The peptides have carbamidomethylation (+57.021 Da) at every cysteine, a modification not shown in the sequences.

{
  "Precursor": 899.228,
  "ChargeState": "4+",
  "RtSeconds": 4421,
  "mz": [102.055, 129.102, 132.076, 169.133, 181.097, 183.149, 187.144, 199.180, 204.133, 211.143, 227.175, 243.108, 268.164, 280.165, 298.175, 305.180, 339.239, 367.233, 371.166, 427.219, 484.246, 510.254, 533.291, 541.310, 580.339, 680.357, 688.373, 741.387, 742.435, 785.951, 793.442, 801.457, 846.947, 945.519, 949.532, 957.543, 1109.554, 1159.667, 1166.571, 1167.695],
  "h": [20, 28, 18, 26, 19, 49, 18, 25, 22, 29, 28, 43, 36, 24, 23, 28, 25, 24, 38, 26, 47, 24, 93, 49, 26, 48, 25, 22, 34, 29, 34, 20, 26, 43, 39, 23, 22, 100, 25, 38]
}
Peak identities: 541.310 is y5, 688.373 is y6, 801.457 is y7, 957.543 is y9, 1167.695 is y11, 243.108 is b2, 371.166 is b3, 484.246 is b4, 268.164 is internal PLG, 280.165 is internal PTV-H2O, 298.175 is internal PTV, 367.233 is internal PLGV, 427.219 is internal EPTV, 102.055 is immonium E
Candidates, best first:
* NQQLK[+8.0142]EPEAAGPVGTEPTVETLEPLGVLFPSTTK[+8.0142]	60%
* something unlisted	40%
Precursor neutral mass: 3592.883 Da

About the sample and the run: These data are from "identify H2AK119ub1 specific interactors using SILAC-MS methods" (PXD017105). Species of origin: Homo sapiens. The sample: strain: HEK293T; material: nuclear extract pull-down; extract: mononucleosome pull-down, in-gel digest; bait: H2AK119ub1 mononucleosome and unmodified H2A mononucleosome mixed. The protease used was trypsin. Mass spectrometer: Q Exactive. Fragmentation method: HCD.